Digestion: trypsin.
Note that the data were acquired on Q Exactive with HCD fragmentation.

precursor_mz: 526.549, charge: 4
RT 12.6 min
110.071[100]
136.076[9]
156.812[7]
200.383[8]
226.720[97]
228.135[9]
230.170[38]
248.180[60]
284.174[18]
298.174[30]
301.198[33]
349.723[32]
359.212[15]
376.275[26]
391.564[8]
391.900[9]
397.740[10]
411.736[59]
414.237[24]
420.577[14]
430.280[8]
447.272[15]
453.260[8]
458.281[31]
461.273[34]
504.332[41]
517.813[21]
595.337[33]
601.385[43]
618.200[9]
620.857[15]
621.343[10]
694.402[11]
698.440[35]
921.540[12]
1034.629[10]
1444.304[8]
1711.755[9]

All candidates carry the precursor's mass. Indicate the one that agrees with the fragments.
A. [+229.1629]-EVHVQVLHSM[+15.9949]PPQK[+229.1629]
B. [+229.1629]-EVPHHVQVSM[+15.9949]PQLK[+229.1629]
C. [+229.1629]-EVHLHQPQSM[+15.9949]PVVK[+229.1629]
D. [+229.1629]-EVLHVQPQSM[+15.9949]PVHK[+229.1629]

Option A. Matching b and y ions: 16 for A, 3 for B, 6 for C and 3 for D.

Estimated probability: 99%
Peak annotations: [(110.071, "imm H"), (411.736, "b5++"), (601.385, "y3"), (504.332, "y2"), (230.170, "whole tag"), (698.440, "y4"), (461.273, "b6++"), (301.198, "y3++"), (595.337, "b3"), (349.723, "y4++"), (458.281, "b2"), (298.174, "b3++"), (376.275, "y1"), (517.813, "b7++"), (359.212, "b1"), (620.857, "b9-H2O++"), (921.540, "b6"), (694.402, "b4"), (621.343, "b9-NH3++"), (1034.629, "b7"), (228.135, "int(VQ)"), (430.280, "a2")]